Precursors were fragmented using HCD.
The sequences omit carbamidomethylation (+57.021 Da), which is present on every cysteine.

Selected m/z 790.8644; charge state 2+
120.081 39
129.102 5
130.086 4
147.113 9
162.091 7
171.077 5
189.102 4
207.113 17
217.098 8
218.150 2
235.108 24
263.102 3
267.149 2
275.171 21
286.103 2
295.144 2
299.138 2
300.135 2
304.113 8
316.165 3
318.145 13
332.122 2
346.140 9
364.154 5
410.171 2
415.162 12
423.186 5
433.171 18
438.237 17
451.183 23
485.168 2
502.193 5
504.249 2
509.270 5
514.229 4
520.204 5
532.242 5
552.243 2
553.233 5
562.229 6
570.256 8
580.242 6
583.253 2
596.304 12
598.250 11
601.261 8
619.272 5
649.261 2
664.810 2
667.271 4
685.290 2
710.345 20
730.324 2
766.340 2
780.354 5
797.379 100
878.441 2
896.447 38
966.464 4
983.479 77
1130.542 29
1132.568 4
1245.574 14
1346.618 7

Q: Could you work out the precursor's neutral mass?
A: The neutral mass is 1579.714 Da, from (m/z − 1.00728) × 2.

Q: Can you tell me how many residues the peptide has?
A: It has 15 residues.

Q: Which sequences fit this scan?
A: FSTDFSVSNSAYGAK
Reliability: near certain, 99%

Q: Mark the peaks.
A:
imm F: 120.08
y1-H2O: 129.10
y1-NH3: 130.09
y1: 147.11
a2: 207.11
b2-H2O: 217.10
y2: 218.15
b2: 235.11
internal DF: 263.10
y3: 275.17
internal STD-H2O: 286.10
internal STD: 304.11
b3-H2O: 318.15
a4: 423.19
b4-H2O: 433.17
y4: 438.24
b4: 451.18
y5: 509.27
a5: 570.26
b5-H2O: 580.24
y6: 596.30
b5: 598.25
y13-H2O++: 664.81
b6-H2O: 667.27
y7: 710.35
b7-H2O: 766.34
y8-NH3: 780.35
y8: 797.38
y9-H2O: 878.44
y9: 896.45
y10: 983.48
y11: 1130.54
y12: 1245.57
y13: 1346.62

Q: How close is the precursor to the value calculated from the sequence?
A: Since the calculated m/z is 790.8650, the error works out to -0.8 ppm.

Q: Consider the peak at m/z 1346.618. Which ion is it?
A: m/z 1346.618 corresponds to y13, i.e. the last 13 residues (TDFSVSNSAYGAK), charge 1+.